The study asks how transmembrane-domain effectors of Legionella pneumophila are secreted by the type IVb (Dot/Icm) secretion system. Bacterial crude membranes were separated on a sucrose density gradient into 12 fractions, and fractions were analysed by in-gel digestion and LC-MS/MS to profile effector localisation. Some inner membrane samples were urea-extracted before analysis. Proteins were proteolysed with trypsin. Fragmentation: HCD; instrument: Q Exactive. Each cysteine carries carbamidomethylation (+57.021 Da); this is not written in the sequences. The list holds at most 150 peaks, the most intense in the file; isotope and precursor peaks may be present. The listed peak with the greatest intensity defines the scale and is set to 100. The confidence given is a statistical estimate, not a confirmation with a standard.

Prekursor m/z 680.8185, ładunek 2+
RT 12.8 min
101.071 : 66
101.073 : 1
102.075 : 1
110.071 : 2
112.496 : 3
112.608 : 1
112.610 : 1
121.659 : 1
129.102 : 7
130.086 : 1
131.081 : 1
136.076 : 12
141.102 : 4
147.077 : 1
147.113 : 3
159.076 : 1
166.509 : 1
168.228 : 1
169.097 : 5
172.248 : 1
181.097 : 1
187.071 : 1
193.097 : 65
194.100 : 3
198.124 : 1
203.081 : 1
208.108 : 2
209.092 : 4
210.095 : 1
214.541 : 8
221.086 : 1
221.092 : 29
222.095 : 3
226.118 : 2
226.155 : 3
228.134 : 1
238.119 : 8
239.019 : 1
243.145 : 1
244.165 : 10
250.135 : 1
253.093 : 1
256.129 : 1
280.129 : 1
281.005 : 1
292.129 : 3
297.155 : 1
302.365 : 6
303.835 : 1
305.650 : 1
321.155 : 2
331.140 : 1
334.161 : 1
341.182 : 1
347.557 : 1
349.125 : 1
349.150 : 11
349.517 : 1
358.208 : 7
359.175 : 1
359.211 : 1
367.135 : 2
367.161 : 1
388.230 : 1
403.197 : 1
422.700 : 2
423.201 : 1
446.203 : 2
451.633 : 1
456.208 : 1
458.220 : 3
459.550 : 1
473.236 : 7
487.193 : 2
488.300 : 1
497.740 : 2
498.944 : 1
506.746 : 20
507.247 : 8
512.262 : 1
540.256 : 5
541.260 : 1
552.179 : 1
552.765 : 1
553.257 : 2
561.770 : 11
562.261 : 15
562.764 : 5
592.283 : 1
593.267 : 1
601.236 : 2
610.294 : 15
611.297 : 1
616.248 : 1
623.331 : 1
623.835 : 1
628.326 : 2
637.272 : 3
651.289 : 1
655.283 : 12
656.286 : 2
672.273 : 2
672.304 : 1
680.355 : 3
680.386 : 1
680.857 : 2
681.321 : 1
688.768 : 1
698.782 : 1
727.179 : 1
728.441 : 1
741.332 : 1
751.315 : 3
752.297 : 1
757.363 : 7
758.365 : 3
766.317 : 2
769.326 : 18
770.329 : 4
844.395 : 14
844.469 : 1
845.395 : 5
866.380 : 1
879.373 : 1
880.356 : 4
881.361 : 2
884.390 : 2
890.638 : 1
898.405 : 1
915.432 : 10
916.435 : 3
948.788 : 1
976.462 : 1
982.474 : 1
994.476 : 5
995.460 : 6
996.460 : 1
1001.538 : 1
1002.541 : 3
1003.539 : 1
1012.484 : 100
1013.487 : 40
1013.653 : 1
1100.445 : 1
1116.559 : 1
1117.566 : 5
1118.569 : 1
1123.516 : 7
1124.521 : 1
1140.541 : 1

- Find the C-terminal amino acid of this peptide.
  The residue is lysine (K).

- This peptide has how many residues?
  12 residues long.

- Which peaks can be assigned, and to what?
  y1 +K 147.11
y2 +P 244.17
y3 +N 358.21
y4 +D 473.24
y5 +H 610.29
y6 +F 757.36
y7 +S 844.40
y7^2+ 422.70
y8 +A 915.43
y8^2+ 458.22
y9 +P 1012.48
y9^2+ 506.75
y10 +Q 1140.54
b2 +GY 221.09
b3 +Q 349.15
b4 +P 446.20
y1-18 129.10
y1-17 130.09
y2-18 226.16
y3-17 341.18
y4-17 456.21
y5-18 592.28
y5-17 593.27
y8-17 898.41
y9-18 994.48
y9-17 995.46
y9-18^2+ 497.74
y10-17 1123.52
y10-18^2+ 561.77
y10-17^2+ 562.26
b2-18 203.08
b3-18 331.14
b10-17 1100.45
a2 193.10
a3 321.16
prec-17^2+ 672.30
internal AS-28 131.08
internal PA-28 141.10
internal AS 159.08
internal PA 169.10
internal QP-28 198.12
internal QP 226.12
internal PAS-18 238.12
internal HD 253.09
internal PAS 256.13
internal YQ 292.13
internal QPA 297.16
internal HDN 367.14
internal PASF 403.20
internal SFHD 487.19
internal PASFH 540.26
internal PASFHD 655.28
imm(Q) 101.07
imm(H) 110.07
imm(Y) 136.08
imm(Q) iso1 102.08
a2 iso1 194.10
b2 iso1 222.10
y3 iso1 359.21
y7^2+ iso1 423.20
y9^2+ iso1 507.25
internal PASFH iso1 541.26
y10-17^2+ iso1 562.76
y5 iso1 611.30
internal PASFHD iso1 656.29
y6 iso1 758.37
y7 iso1 845.40
y8 iso1 916.44
y9-17 iso1 996.46
y9 iso1 1013.49
y10-17 iso1 1124.52

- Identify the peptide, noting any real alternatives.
  GYQPASFHDNPK (high, 99%)
Probably co-isolated: NKDGTDQLVVNR (2+), giving b2 243.15, y3 388.23, y6 728.44, y9 1001.54, y10 1116.56